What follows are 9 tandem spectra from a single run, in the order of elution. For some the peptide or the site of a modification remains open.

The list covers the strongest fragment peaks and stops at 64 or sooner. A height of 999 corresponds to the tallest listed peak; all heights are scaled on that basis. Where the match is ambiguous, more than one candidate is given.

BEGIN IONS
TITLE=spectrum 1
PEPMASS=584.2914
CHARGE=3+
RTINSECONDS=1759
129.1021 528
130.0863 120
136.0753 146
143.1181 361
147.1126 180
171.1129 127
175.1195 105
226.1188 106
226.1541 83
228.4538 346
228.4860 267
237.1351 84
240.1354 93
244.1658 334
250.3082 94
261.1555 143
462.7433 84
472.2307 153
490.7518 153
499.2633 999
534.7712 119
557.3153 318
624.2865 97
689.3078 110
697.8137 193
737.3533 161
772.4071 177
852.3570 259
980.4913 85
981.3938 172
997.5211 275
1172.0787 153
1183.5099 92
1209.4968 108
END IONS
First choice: YRSDSQDEVEKGIPK [probable]
Monoisotopic mass: 1749.8533 Da
Precursor error: -0.6 ppm
Bonds covered: 6 of 14
Observed mass: 1749.852 Da
Interpreted peaks: [(147.1126, "y1 +K"), (244.1658, "y2 +P"), (852.3570, "b7"), (981.3938, "b8 +E"), (1209.4968, "b10 +VE"), (697.8137, "b12 2+ +KG"), (129.1021, "y1-H2O"), (130.0863, "y1-NH3"), (226.1541, "y2-H2O"), (997.5211, "y9-NH3"), (499.2633, "y9-NH3 2+"), (689.3078, "b12-NH3 2+"), (143.1181, "internal GI-CO"), (171.1129, "internal GI"), (136.0753, "imm. Y")]

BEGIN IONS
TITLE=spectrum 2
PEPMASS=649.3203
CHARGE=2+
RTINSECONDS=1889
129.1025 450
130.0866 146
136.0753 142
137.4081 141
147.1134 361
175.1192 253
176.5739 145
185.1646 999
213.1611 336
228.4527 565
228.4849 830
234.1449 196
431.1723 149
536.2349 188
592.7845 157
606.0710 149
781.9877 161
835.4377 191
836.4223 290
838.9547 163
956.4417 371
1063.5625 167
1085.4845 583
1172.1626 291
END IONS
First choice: not identified
Observed mass: 1296.626 Da

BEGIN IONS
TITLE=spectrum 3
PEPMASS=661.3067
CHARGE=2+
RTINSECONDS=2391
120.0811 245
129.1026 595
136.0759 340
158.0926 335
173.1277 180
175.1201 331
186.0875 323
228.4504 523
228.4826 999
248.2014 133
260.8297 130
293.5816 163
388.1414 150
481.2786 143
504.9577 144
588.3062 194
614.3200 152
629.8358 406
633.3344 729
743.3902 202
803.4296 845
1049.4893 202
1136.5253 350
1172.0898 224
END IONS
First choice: NASDMPETITSR [probable]
Monoisotopic mass: 1320.5980 Da
Precursor error: +0.7 ppm
Bonds covered: 5 of 11
Observed mass: 1320.599 Da
Interpreted peaks: [(175.1201, "y1 +R"), (803.4296, "y7"), (1049.4893, "y9 +DM"), (1136.5253, "y10 +S"), (186.0875, "b2 +NA"), (388.1414, "b4 +SD"), (158.0926, "a2")]

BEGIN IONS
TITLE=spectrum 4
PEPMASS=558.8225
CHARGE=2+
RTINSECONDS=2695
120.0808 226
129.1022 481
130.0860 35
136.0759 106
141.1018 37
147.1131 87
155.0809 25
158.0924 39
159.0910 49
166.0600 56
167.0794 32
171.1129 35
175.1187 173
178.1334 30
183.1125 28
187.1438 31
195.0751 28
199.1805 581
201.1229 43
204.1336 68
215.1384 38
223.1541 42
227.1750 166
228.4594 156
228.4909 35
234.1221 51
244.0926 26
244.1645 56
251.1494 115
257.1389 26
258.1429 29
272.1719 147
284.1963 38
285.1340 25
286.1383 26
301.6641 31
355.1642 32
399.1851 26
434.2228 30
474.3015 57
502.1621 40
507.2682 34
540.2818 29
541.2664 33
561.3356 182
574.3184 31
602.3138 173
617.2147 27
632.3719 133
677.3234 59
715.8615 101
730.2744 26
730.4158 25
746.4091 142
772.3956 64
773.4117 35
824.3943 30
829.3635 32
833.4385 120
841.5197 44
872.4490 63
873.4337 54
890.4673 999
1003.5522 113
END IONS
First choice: unidentified
Observed mass: 1115.630 Da

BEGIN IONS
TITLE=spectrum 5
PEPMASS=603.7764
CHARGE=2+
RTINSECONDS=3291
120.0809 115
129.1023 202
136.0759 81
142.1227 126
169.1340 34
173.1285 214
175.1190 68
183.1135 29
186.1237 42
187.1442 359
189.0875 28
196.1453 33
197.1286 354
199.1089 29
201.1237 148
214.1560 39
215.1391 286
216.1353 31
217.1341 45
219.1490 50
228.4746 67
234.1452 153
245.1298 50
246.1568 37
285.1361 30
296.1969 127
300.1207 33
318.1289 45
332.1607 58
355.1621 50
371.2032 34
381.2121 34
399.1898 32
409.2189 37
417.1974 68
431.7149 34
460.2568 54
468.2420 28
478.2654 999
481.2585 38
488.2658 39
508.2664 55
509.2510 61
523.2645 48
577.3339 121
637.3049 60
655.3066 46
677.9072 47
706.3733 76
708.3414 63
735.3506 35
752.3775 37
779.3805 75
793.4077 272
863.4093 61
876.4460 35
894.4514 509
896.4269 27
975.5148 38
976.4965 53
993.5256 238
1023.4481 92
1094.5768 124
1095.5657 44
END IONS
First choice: no confident match
Observed mass: 1205.538 Da
Seems to contain ions of: ITVTSEVPFSK/2 at m/z 604.33, with b2 215.1391, y2 234.1452, y3 381.2121, y4 478.2654, y5 577.3339, y6 706.3733, y7 793.4077, y8 894.4514, y9 993.5256, y10 1094.5768

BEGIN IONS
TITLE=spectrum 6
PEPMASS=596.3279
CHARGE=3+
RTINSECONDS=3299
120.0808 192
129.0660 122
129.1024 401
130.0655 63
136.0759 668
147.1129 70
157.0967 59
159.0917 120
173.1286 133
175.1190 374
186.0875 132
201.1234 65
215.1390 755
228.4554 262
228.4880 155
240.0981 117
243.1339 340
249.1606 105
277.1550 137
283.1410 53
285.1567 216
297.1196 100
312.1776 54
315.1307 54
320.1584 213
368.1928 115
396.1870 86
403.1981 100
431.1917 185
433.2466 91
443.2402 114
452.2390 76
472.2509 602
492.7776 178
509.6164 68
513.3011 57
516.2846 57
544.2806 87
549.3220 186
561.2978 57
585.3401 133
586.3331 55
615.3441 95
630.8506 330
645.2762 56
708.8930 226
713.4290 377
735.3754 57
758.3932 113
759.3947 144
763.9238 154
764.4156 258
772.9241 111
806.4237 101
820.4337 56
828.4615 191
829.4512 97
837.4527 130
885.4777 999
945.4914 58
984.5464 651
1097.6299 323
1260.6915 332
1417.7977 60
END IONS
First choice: no reliable match
Observed mass: 1785.962 Da

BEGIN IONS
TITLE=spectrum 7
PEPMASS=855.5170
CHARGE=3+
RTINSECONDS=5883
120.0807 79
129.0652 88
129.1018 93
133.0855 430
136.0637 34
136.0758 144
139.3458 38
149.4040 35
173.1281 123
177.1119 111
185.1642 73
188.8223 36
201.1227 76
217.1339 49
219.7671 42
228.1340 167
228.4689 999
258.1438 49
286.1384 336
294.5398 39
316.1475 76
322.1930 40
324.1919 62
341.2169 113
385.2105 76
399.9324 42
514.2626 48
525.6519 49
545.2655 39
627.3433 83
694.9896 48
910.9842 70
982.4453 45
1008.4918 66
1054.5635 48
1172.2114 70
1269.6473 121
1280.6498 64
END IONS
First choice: no reliable match
Observed mass: 2563.529 Da

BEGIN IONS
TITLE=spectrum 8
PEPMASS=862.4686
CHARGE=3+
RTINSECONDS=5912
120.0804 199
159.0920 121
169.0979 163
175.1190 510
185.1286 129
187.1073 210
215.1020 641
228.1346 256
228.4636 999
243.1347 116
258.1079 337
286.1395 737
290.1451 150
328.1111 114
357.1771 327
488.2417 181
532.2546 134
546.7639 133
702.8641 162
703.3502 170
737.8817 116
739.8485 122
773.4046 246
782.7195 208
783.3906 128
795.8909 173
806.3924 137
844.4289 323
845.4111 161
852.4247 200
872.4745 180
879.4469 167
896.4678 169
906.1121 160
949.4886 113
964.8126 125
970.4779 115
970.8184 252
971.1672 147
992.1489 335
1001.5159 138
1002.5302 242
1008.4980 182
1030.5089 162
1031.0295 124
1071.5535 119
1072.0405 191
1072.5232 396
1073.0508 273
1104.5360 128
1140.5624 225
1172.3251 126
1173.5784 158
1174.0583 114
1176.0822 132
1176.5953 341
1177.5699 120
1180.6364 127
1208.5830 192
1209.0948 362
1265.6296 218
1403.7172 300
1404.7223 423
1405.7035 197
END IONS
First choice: none found
Observed mass: 2584.384 Da

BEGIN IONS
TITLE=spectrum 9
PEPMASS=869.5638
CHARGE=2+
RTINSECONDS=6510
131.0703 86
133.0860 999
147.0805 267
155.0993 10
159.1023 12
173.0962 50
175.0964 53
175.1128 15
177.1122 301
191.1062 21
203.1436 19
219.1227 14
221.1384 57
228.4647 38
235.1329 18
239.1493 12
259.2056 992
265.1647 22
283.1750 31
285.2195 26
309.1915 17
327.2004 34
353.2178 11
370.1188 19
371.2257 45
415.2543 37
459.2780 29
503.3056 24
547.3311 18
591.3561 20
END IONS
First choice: unidentified
Observed mass: 1737.113 Da

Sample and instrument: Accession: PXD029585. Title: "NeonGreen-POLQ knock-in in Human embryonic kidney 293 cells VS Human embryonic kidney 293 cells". Derived from Homo sapiens. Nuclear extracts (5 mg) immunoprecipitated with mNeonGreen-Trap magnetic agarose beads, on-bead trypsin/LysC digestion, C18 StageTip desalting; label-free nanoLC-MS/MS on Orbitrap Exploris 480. The peptides result from digestion with trypsin. Instrument: Orbitrap Exploris 480 (fragmentation by HCD).